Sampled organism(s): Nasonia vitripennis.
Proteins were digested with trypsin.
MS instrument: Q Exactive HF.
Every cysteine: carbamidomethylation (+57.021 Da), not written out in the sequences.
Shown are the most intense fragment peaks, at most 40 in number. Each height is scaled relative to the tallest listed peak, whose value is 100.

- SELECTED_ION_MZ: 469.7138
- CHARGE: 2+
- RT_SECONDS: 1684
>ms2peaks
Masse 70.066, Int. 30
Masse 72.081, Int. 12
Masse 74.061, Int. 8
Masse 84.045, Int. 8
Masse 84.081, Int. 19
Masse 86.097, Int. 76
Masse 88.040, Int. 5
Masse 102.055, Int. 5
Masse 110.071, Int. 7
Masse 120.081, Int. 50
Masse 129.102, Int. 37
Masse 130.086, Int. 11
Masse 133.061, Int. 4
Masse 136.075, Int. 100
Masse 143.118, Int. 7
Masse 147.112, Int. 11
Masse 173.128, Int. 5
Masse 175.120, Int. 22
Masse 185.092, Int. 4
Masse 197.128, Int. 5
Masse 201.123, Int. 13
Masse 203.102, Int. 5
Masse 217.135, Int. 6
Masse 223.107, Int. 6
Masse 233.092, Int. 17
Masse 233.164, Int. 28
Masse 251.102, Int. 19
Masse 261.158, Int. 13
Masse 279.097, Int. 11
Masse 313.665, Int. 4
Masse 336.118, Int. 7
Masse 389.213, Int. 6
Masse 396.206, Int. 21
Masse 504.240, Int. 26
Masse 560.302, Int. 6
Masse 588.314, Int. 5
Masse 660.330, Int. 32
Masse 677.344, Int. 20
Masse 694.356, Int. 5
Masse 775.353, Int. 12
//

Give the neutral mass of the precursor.
It comes to 937.413 Da, via (m/z − 1.00728) × 2.

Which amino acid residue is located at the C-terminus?
Arginine (R)

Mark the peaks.
  175.120 y1
  389.213 y3
  504.240 y4
  660.330 y6
  775.353 y7
  279.097 b2
  336.118 b3
  251.102 a2
  72.081 Imm-V
  88.040 Imm-D
  136.075 Imm-Y

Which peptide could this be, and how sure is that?
YDGVDVDR (prob. 99%)

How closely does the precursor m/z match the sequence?
-1.1 ppm, based on a calculated m/z of 469.7143.

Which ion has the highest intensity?
The ion Imm-Y accounts for m/z 136.075: the immonium ion of tyrosine.

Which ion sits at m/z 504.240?
m/z: 504.240 | Ion: y4 | Description: the last 4 residues (DVDR), charge 1+

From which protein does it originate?
Uncharacterized protein (103316482, A0A7M7H6D6), residues 26 to 33.